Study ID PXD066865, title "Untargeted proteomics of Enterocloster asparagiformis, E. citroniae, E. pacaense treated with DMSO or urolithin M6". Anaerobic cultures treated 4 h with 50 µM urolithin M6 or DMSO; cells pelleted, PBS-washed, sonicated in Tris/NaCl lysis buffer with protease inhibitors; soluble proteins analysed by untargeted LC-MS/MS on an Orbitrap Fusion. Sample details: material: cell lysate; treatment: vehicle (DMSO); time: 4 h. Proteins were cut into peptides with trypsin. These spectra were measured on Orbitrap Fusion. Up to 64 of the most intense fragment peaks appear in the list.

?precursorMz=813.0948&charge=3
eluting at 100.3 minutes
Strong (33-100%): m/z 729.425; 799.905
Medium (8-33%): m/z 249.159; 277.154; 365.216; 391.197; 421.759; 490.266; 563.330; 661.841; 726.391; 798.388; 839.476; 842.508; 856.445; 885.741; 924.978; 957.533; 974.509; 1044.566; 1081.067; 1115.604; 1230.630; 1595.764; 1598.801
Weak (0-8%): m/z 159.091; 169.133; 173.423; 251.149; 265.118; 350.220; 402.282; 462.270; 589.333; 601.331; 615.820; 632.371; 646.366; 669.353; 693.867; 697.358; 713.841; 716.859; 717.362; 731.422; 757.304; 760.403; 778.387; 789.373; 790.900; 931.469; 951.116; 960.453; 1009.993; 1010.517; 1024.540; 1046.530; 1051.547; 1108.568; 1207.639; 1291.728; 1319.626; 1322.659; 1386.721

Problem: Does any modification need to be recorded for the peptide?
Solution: Yes, the following: deamidation on N9.

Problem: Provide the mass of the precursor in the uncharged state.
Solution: 2436.263 Da, i.e. (m/z − 1.00728) × 3.

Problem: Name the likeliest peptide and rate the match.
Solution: YINVVHLPN[Deamidated]GVDASDLPTEVRK [98%]

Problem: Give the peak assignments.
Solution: 729.425 = y6; 799.905 = y15 2+; 249.159 = a2; 839.476 = b7; 365.216 = y6 2+; 842.508 = y7; 924.978 = y17 2+; 391.197 = b3; 1044.566 = y9; 798.388 = b15 2+; 1081.067 = y20 2+; 957.533 = y8; 856.445 = y16 2+; 726.391 = b6; 490.266 = b4; 277.154 = b2; 421.759 = y7 2+; 1230.630 = y11; 1598.801 = y15; 974.509 = y18 2+; 661.841 = b12 2+; 1115.604 = y10; 1595.764 = b15; 1108.568 = b10; 402.282 = y3; 615.820 = y11 2+; 1207.639 = b11; 790.900 = y15-H2O 2+; 589.333 = b5; 632.371 = y5; 350.220 = int VHL; 1009.993 = b19-NH3 2+; 1386.721 = y13; 462.270 = a4; 693.867 = y13 2+; 251.149 = int HL; 697.358 = b13 2+; 1051.547 = b9

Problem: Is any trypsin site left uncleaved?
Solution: Yes; the enzyme missed 1, after R21.